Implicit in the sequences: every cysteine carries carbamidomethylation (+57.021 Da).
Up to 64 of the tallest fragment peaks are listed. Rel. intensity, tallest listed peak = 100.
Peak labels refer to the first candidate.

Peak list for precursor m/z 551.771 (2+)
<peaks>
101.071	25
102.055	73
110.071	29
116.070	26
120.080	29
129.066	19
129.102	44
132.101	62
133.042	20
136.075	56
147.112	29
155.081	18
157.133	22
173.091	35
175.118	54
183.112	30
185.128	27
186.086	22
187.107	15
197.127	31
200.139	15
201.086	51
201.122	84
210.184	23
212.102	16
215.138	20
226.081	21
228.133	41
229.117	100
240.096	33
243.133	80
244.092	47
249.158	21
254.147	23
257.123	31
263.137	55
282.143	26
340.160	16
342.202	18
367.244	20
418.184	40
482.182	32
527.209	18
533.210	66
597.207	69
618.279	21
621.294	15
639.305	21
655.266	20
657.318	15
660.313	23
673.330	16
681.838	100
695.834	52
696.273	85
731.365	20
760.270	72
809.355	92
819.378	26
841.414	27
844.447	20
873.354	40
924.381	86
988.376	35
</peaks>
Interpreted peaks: 132.101 = y1; 201.086 = b2; 657.318 = b6; 243.133 = y2-H2O; 282.143 = b3-H2O; 639.305 = b6-H2O; 102.055 = a1; 173.091 = a2; 101.071 = Q immonium
Call: EAVQQTANEL
Posterior probability: 55%
Measured neutral mass: 1101.527 Da

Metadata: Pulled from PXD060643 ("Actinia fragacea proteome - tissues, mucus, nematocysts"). Taxon: Actinia fragacea. Sample conditions: extract: SDT buffer protein extract, trypsin digest. The protease used was trypsin. These are HCD spectra acquired on Q Exactive HF.